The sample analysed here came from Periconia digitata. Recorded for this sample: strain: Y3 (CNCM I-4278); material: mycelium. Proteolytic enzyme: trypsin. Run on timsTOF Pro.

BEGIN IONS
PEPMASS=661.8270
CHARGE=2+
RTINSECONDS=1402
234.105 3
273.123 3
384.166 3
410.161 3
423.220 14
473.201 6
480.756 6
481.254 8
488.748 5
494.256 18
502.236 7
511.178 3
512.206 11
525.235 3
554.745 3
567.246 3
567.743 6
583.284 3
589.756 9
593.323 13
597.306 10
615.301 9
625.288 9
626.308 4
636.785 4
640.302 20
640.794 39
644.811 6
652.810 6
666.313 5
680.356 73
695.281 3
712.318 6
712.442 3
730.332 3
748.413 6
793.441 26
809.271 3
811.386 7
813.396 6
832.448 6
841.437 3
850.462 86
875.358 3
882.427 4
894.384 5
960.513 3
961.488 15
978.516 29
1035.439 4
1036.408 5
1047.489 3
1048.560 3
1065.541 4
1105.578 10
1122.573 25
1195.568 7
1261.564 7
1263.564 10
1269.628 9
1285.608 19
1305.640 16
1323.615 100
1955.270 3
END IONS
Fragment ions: 423.220: y3 +FEK; 494.256: y4 +A; 593.323: y5 +V; 680.356: y6 +S; 793.441: y7 +L; 850.462: y8 +G; 978.516: y9 +Q; 1065.541: y10 +S; 1122.573: y11 +G; 597.306: y12^2 +A; 473.201: b5; 730.332: b8 +GLS; 1047.489: b11 +VAF; 832.448: y8-18; 960.513: y9-18; 961.488: y9-17; 480.756: y9-18^2; 481.254: y9-17^2; 512.206: b6-18; 625.288: b7-18; 712.318: b8-18; 811.386: b9-18; 882.427: b10-18
Ranked matches:
  EAGSQGLSVAFEK	99%
Modified residues: none
Calculated monoisotopic mass: 1321.6514 Da
Precursor error: -9.0 ppm
Intensity explained: 51%
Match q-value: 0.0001
From protein: 21 kDa subunit of NADH dehydrogenase (PDIGIT_LOCUS11461, A0A9W4UKI9)
Species: Periconia digitata
Neutral mass: 1321.639 Da
Specificity: one end was not made by the enzyme
Residues the ladder does not order: E12-K13